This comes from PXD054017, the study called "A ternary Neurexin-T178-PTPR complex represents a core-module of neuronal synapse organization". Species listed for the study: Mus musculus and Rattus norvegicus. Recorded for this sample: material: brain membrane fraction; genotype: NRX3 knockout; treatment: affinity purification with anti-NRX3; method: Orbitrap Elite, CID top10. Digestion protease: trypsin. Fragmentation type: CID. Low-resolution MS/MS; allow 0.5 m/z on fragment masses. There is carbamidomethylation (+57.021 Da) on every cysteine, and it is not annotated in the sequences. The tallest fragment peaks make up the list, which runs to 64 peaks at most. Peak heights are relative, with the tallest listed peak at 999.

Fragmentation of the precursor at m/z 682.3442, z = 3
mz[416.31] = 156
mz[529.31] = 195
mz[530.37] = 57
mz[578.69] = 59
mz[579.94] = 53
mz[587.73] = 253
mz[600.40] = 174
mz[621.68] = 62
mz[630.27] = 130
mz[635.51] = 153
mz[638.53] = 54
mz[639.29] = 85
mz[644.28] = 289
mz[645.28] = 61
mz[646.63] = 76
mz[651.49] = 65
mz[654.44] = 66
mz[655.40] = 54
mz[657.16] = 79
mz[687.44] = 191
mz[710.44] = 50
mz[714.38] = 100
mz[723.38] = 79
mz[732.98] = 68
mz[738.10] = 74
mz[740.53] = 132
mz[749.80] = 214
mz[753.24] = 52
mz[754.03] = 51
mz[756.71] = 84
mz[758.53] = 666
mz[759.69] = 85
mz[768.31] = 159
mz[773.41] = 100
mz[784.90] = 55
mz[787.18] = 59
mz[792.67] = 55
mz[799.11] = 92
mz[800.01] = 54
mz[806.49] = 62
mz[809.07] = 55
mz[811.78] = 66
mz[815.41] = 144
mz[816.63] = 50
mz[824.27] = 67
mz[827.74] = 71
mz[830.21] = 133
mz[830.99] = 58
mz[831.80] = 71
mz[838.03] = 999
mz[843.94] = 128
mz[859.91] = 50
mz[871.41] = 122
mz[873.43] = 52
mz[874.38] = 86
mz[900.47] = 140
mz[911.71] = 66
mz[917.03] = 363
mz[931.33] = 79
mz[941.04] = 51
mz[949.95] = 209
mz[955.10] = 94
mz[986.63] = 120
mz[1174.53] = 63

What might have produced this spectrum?
SHGVEEEYQDLASALGLVK
Match confidence: 99%

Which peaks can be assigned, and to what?
416.31 is y4 | 529.31 is y5 | 587.73 is b10^2 | 600.40 is y6 | 635.51 is b11-H2O^2 | 639.29 is b6 | 644.28 is b11^2 | 687.44 is y7 | 714.38 is b13-H2O^2 | 723.38 is b13^2 | 740.53 is y8-H2O | 749.80 is b14-H2O^2 | 758.53 is y8 | 759.69 is y8 M+1 | 768.31 is b7 | 815.41 is b15^2 | 843.94 is b16^2 | 871.41 is y9 | 900.47 is b17^2 | 931.33 is b8 | 949.95 is b18^2 | 986.63 is y10 | 1174.53 is b10

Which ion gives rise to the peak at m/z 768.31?
m/z 768.31 is due to b7, that is, the first 7 residues (SHGVEEE), charge 1+.

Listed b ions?
b6, b7, b8, b10, b11, b13, b15, b16, b17 and b18.